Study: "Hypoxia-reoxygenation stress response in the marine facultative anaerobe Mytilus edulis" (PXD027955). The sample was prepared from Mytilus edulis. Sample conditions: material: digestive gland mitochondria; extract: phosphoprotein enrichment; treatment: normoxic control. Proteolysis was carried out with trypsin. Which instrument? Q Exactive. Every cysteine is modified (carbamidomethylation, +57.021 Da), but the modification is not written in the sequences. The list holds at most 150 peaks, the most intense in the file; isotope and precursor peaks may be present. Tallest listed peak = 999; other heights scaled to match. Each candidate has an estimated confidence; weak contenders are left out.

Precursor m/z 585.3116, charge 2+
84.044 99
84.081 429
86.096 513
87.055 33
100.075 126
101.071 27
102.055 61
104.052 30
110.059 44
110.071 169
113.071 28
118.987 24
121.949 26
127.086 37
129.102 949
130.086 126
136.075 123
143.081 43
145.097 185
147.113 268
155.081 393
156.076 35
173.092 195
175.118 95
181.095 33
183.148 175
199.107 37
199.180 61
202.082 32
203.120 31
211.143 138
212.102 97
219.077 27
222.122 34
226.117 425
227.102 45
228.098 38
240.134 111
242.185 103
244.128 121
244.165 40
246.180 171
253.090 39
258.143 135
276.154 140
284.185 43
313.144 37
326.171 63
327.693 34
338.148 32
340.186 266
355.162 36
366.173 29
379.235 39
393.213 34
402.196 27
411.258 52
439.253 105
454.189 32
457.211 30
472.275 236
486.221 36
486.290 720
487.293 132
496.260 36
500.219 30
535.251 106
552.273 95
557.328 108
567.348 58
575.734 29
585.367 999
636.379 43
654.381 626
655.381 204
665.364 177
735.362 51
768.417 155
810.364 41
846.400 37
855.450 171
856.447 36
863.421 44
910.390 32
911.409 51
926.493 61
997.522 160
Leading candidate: ATAASNPAPIEK (very high)
Modifications: none; Intensity explained: 64%; Bonds covered: 9 of 11
Peak identities: 147.113 (y(1)+ +K), 276.154 (y(2)+ +E), 486.290 (y(4)+ +PI), 557.328 (y(5)+ +A), 654.381 (y(6)+ +P), 327.693 (y(6)++), 768.417 (y(7)+ +N), 855.450 (y(8)+ +S), 926.493 (y(9)+ +A), 997.522 (y(10)+ +A), 173.092 (b(2)+ +AT), 244.128 (b(3)+ +A), 402.196 (b(5)+ +AS), 129.102 (y(1)-H2O+), 130.086 (y(1)-NH3+), 258.143 (y(2)-H2O+), 155.081 (b(2)-H2O+), 226.117 (b(3)-H2O+), 145.097 (a(2)+), 143.081 (internal AA), 183.148 (internal PI-CO), 202.082 (internal SN), 211.143 (internal PI), 212.102 (internal NP), 340.186 (internal PIE), 379.235 (internal PAPI), 84.044 (E-H2O immonium), 84.081 (K-NH3 immonium), 86.096 (L/I immonium), 87.055 (N immonium), 102.055 (E immonium), 487.293 (y(4)+ M+1), 655.381 (y(6)+ M+1), 856.447 (y(8)+ M+1)